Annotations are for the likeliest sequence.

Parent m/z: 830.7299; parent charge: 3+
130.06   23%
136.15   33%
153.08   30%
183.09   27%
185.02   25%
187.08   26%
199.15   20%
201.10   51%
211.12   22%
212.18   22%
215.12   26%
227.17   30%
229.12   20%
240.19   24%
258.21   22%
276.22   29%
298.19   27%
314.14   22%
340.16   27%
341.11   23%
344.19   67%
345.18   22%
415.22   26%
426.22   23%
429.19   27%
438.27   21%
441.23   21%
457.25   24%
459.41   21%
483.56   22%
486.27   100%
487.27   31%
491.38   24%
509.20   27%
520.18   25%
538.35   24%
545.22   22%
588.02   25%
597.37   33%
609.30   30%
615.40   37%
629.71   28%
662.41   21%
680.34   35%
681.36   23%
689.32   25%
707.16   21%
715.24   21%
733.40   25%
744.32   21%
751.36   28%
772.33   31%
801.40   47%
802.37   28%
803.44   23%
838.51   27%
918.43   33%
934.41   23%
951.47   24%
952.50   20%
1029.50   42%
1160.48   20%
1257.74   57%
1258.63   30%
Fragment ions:
* 215.12 = a2
* 258.21 = y2-H2O
* 276.22 = y2
* 344.19 = a3
* 441.23 = b4-H3PO4
* 486.27 = y4
* 487.27 = y4 iso1
* 538.35 = b5-H3PO4
* 597.37 = y5-H2O
* 609.30 = b6-H3PO4
* 615.40 = y5
* 629.71 = y11 2+
* 680.34 = b7-H3PO4
* 689.32 = b6-H2O
* 707.16 = b6
* 744.32 = y6
* 751.36 = b8-H3PO4
* 801.40 = y7
* 802.37 = y7 iso1
* 838.51 = b9-H3PO4
* 918.43 = b9-H2O
* 951.47 = b10-H3PO4
* 1029.50 = y9
* 1160.48 = y10
* 1257.74 = y11
* 1258.63 = y11 iso1
Match: ELES(+79.97)PAAASLLAPMDLGEEPLEK (prob. 85%); else ELESPAAAS(+79.97)LLAPMDLGEEPLEK (prob. 10%)
Too few site-determining ions to place the modification firmly.
Formula: C105H173N24O41PS | Monoisotopic mass: 2489.1648 Da | Bond coverage: 9 of 22 | From protein: Ectonucleotide pyrophosphatase/phosphodiesterase family member 1 (Enpp1, P06802) | Residues: 22-44 | Order not shown by the fragments: E1-A6, A7-A12, D15-L16, P20-L21, E22-K23

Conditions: organism=Mus musculus. Instrument of acquisition: Orbitrap Fusion Lumos. Fragment masses are of low resolution, good to about 0.5 m/z.